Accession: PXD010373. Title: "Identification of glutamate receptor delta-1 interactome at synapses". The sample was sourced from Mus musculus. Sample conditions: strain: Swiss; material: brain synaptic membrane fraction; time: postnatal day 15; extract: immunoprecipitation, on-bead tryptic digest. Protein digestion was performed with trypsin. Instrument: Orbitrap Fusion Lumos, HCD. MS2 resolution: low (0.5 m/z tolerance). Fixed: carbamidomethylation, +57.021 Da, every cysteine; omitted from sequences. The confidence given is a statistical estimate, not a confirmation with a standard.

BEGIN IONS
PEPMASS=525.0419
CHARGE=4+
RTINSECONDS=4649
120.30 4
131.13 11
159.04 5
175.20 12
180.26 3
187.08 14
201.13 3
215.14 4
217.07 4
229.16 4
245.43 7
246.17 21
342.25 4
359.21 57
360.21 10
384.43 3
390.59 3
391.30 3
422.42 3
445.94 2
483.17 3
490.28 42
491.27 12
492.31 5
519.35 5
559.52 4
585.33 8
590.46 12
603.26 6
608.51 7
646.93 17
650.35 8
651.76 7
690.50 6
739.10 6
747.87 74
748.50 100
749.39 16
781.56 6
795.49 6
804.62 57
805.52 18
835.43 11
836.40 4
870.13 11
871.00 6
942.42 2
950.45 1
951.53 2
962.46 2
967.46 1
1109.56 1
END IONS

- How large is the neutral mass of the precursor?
  Subtract 1.00728 from the m/z and multiply the result by 4: 2096.138 Da.

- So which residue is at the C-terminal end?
  R, arginine.

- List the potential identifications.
  LREEGPIIRDISDLMLAR
Assignment confidence: 99%

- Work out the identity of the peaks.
  y1 (175.20); y3++ (180.26); y2-NH3 (229.16); y2 (246.17); y3-NH3 (342.25); y3 (359.21); y3 13C (360.21); y4 (490.28); y4 13C (491.27); b10++ (590.46); y5 (603.26); b11++ (646.93); b12++ (690.50); b13-H2O++ (739.10); b13++ (747.87); b7 (795.49); b14++ (804.62); b15++ (870.13)